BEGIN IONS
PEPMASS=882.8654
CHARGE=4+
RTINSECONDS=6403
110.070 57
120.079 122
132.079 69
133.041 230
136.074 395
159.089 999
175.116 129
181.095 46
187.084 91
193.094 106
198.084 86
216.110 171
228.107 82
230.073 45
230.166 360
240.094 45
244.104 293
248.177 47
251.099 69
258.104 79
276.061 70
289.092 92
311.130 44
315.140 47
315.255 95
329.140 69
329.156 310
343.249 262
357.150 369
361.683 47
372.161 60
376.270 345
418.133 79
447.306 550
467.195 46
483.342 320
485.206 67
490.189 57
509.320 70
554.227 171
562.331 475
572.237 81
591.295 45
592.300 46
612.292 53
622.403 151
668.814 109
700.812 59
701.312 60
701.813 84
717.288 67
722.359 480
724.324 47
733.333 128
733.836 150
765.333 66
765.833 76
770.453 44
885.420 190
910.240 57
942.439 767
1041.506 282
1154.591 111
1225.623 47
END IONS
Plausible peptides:
  [Acetyl]-AGWQSYVDNLM[Oxidation]C[Carbamidomethyl]DGC[Carbamidomethyl]C[Carbamidomethyl]QEAAIVGYC[Carbamidomethyl]DAK[TMT6plex] | 90%
Mods: acetylation on the N-terminus, oxidation on M11, carbamidomethylation on C12, carbamidomethylation on C15, carbamidomethylation on C16, carbamidomethylation on C25 and a TMT 6/10/11-plex tag on K28 | Theoretical neutral mass: 3527.4763 Da | Precursor mass error: -12.4 ppm | Share of listed intensity explained: 73% | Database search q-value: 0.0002 | Taxon: Mus musculus
Explained peaks:
376.270: y1
447.306: y2
562.331: y3
722.359: y4
361.683: y4++
885.420: y5
942.439: y6
1041.506: y7
1154.591: y8
1225.623: y9
357.150: b3
485.206: b4
572.237: b5
467.195: b4-H2O
554.227: b5-H2O
717.288: b6-H2O
329.156: a3
216.110: GW-CO internal
230.073: DN internal
240.094: QE-H2O internal
244.104: GW internal
251.099: SY internal
258.104: QE internal
276.061: C[Carbamidomethyl]D internal
289.092: C[Carbamidomethyl]Q internal
315.140: WQ internal
329.140: VDN internal
372.161: GWQ internal
418.133: C[Carbamidomethyl]QE internal
490.189: DNLM[Oxidation] internal
133.041: Imm-C(cam)
136.074: Imm-Y
159.089: Imm-W
230.166: tag ion

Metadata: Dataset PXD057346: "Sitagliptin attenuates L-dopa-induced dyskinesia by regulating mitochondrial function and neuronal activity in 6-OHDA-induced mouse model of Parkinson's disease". The sample was obtained from Mus musculus. Conditions of this sample: run type: fraction series; material: striatum; mixed conditions: vehicle + L-dopa and sitagliptin + L-dopa; fraction: fraction 05. The proteins had been digested by trypsin. Recorded with HCD fragmentation (instrument: Orbitrap Exploris 240).